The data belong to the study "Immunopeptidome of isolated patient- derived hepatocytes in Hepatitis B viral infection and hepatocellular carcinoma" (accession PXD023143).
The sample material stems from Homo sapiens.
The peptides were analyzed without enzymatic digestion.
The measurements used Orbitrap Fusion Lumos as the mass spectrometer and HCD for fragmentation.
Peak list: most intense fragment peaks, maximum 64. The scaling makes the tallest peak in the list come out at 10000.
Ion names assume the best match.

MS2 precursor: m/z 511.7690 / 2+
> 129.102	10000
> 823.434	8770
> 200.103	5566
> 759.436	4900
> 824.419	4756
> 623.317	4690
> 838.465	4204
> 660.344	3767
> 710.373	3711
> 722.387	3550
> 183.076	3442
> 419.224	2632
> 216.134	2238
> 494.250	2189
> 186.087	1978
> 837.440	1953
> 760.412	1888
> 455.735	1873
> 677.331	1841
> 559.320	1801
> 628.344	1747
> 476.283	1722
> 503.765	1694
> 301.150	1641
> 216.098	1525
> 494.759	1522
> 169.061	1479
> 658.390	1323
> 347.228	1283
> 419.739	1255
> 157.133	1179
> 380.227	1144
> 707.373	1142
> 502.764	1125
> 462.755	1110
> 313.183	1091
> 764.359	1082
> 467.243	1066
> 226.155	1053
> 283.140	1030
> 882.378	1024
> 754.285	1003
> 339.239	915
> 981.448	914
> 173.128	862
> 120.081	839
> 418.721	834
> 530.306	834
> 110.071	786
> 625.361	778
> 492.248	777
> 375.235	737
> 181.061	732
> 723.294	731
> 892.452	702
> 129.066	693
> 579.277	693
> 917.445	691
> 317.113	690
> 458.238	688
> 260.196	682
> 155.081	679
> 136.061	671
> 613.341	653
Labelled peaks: 375.235 [y3], 476.283 [y4], 623.317 [y5], 722.387 [y6], 823.434 [y7], 200.103 [b2], 301.150 [b3], 559.320 [y5-CH4SO], 658.390 [y6-CH4SO], 759.436 [y7-CH4SO], 467.243 [y8-H2O++], 183.076 [b2-NH3], 283.140 [b3-H2O], 502.764 [prec-H2O++]
Best candidate: AQTVM(+15.99)TSRI (99%)
Mods: oxidation on M5; Monoisotopic mass: 1021.5226 Da; Mass error: +0.8 ppm; Intensity explained: 34%; Bond coverage: 5 of 8; Protein's organism: Homo sapiens; Order not fixed by the main ion series: A1-Q2, S7-I9
Apparently also in the isolation window: GQKSFESKI (2+, m/z 512.28): 186.087 [b2], 260.196 [y2], 347.228 [y3], 710.373 [y6], 764.359 [b7], 838.465 [y7], 892.452 [b8]